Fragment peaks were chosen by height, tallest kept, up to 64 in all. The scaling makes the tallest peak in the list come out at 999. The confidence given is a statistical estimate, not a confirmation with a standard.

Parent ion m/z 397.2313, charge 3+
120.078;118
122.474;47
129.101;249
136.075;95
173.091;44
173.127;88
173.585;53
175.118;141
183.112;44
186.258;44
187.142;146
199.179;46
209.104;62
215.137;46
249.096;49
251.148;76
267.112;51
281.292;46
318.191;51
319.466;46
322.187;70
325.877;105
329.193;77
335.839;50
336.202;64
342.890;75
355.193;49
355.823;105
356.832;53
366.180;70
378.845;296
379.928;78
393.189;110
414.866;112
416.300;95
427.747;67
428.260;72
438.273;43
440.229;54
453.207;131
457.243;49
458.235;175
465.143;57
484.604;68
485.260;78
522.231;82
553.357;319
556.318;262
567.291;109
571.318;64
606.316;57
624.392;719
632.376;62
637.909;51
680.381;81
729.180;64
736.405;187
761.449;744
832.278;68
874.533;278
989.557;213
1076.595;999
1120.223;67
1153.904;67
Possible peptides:
1. LSDLHAHKLR (confident, 99%)
Chemical formula: C52H88N18O14
Theoretical neutral mass: 1188.6727 Da
Bonds covered: 8 of 9
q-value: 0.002
Observed mass: 1188.672 Da
Cleavage: one end was not made by the enzyme
Order not fixed by the main ion series: K8-L9
Fragment assignments:
mz,ion
1076.595,y9
761.449,y6
624.392,y5
553.357,y4
874.533,y7
989.557,y8
175.118,y1
453.207,internal SDLH
416.300,y3
173.127,a2
251.148,internal LH
322.187,internal LHA
209.104,internal HA
183.112,b2-H2O

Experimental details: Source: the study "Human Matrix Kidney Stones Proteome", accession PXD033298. The analysed material came from Homo sapiens. The sample: material: kidney matrix stone; clinical group: nephrolithiasis; extract: guanidine HCl/EDTA protein extract, tryptic digest. Digestion enzyme: trypsin. The instrument in this experiment was Orbitrap Fusion.